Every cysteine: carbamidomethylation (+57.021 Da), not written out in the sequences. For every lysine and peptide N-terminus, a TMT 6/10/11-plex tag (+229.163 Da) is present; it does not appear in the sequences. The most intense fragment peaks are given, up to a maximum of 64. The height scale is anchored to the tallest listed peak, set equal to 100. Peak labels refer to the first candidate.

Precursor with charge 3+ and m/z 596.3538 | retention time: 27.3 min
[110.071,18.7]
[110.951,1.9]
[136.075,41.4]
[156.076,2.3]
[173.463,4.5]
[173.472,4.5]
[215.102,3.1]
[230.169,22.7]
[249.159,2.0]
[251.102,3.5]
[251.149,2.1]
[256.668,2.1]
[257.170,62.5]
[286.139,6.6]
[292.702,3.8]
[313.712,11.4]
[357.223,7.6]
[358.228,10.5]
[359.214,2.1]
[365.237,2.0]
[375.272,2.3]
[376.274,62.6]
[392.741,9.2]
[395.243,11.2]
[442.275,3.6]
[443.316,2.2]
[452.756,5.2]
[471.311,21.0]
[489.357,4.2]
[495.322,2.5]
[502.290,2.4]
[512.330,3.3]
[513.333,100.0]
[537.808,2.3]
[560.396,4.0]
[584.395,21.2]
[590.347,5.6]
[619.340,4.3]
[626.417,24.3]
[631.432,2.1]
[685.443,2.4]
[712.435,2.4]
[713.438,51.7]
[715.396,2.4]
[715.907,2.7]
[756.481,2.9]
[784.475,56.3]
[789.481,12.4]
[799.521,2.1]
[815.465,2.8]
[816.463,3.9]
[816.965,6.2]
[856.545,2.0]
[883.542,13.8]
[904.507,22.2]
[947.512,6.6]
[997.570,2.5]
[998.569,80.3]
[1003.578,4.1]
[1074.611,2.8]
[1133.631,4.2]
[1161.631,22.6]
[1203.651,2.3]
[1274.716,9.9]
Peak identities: 376.274 = y1 +K, 513.333 = y2 +H, 257.170 = y2(2+), 626.417 = y3 +L, 313.712 = y3(2+), 789.481 = y4 +Y, 395.243 = y4(2+), 904.507 = y5 +D, 452.756 = y5(2+), 1003.578 = y6 +V, 502.290 = y6(2+), 1074.611 = y7 +A, 537.808 = y7(2+), 1203.651 = y8 +E, 358.228 = b1 +Q, 471.311 = b2 +I, 584.395 = b3 +L, 713.438 = b4 +E, 784.475 = b5 +A, 883.542 = b6 +V, 998.569 = b7 +D, 1161.631 = b8 +Y, 1274.716 = b9 +L, 495.322 = y2-18, 443.316 = a2, 685.443 = a4, 756.481 = a5, 1133.631 = a8, 590.347 = p-18(3+), 215.102 = internal-VD, 251.149 = internal-LH, 286.139 = internal-AVD, 110.071 = immonium H, 136.075 = immonium Y, 230.169 = intact tag
Peptide call: QILEAVDYLHK (99%)
Monoisotopic mass: 1786.0395 Da
Precursor error: +0.1 ppm
Backbone bonds with an ion: 10 of 10
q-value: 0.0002
Protein: calcium/calmodulin-dependent protein kinase (CTHT_0057770, G0SCM6)
Location: 125-135
Protein's organism: Chaetomium thermophilum
Observed mass: 1786.040 Da
Order not fixed by the main ion series: none

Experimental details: Derived from Thermochaetoides thermophila. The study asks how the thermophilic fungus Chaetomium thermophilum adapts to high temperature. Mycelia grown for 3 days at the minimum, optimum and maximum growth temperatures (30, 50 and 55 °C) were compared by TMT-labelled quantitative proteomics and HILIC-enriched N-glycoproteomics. Recorded for this sample: strain: CGMCC 3.17990; material: mycelium; medium: CCM medium; time: 3 days growth; temperature: 30, 50 and 55 °C mixed in one TMT set; fraction: 9. Digestion of the proteins employed trypsin. Instrument and fragmentation method: Q Exactive Plus, HCD.